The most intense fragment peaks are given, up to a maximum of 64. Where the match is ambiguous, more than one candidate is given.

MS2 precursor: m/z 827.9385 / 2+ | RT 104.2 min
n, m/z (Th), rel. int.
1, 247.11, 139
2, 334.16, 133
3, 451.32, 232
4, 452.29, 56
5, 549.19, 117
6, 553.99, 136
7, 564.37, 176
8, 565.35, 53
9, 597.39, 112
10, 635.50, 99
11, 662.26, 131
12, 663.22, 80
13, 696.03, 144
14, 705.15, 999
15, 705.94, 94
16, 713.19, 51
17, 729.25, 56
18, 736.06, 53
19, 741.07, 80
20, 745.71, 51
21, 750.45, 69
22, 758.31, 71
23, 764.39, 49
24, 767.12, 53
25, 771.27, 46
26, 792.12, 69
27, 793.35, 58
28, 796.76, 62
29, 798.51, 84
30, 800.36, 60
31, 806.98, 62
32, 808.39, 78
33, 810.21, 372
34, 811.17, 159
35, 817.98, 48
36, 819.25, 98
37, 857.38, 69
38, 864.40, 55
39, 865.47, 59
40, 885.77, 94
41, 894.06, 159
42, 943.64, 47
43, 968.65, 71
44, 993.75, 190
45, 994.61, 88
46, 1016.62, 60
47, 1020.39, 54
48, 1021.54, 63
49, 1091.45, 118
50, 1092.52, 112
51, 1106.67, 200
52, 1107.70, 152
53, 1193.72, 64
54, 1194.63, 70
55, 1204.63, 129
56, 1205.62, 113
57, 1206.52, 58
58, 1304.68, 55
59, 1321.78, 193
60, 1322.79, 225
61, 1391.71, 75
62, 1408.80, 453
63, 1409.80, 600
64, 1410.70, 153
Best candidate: [TMTpro]-FLDALELSQSPM (confidence 99%)
Formula: C68[13C]7H120N14[15N]2O23S
Error: +1.0 ppm
Share of listed intensity explained: 24%
Cleavages seen: 8 of 11
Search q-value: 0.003
From protein: DNA-dependent protein kinase catalytic subunit (PRKDC, P78527)
Location: 1746-1757
Measured neutral mass: 1653.862 Da
Specificity: one end was not made by the enzyme
Annotated peaks:
247.11	y2
334.16	y3
452.29	b1
549.19	y5
565.35	b2
662.26	y6
819.25	precursor-H2O 2+
864.40	b5
1106.67	b7
1107.70	b7 M+1
1193.72	b8
1304.68	b9-NH3
1321.78	b9
1391.71	b10-NH3
1408.80	b10

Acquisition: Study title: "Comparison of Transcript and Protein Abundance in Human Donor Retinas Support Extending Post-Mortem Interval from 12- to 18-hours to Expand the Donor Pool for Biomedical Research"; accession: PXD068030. The analysed material came from Homo sapiens. Experimental condition: material: retina (macular punch inferior to fovea); mixed in multiplex: post-mortem interval 12 h and 18 h, 7 donors; fraction: high pH fraction 28% acetonitrile. Proteolytic enzyme: trypsin. Instrument: Orbitrap Eclipse (fragmentation by CID). MS2 resolution: low (0.5 m/z tolerance).